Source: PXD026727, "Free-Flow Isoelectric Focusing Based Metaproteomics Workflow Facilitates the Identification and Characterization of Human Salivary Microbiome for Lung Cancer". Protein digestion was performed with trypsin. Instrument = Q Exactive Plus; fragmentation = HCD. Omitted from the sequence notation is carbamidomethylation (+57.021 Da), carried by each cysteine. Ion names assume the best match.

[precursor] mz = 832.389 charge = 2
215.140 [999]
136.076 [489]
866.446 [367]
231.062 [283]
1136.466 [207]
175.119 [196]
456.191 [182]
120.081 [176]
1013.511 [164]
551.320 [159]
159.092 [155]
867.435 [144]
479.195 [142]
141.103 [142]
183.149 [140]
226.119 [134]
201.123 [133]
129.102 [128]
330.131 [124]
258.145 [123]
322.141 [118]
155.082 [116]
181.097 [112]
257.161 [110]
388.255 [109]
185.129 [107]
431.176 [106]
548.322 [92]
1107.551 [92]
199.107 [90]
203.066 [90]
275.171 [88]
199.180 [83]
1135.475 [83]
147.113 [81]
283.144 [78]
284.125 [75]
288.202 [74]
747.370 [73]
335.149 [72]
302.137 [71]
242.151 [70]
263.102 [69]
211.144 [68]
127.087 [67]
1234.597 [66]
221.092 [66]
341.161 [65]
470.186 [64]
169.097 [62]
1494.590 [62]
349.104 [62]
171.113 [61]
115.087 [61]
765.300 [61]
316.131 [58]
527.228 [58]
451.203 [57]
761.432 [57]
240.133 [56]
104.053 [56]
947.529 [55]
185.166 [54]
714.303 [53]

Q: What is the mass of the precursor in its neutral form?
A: Evaluating 2 × (m/z − 1.00728) gives 1662.763 Da.

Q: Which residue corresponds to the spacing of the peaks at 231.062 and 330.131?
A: The step is 99.069; valine (V) has residue mass 99.068 and matches it.

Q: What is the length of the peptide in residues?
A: Number of residues: 14.

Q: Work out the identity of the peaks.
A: 104.053 is immonium M; 120.081 is immonium F; 129.102 is y1-H2O; 136.076 is immonium Y; 147.113 is y1; 203.066 is a2; 231.062 is b2; 257.161 is y2-H2O; 258.145 is y2-NH3; 275.171 is y2; 302.137 is a3; 316.131 is internal-PSM; 322.141 is internal-TGY; 330.131 is b3; 388.255 is y3; 431.176 is b4; 470.186 is b5-H2O; 479.195 is internal-PSMY; 551.320 is y4; 866.446 is y7; 867.435 is y7 M+1; 1013.511 is y8

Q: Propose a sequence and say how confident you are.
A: DDVTGYFPSMYLQK - 99%
Apparently also in the isolation window: APGWDPLCWDECR/2 at m/z 831.35, with 169.097 is b2; 175.119 is y1; 226.119 is b3; 335.149 is y2; 527.228 is b5; 765.300 is y5; 1135.475 is y8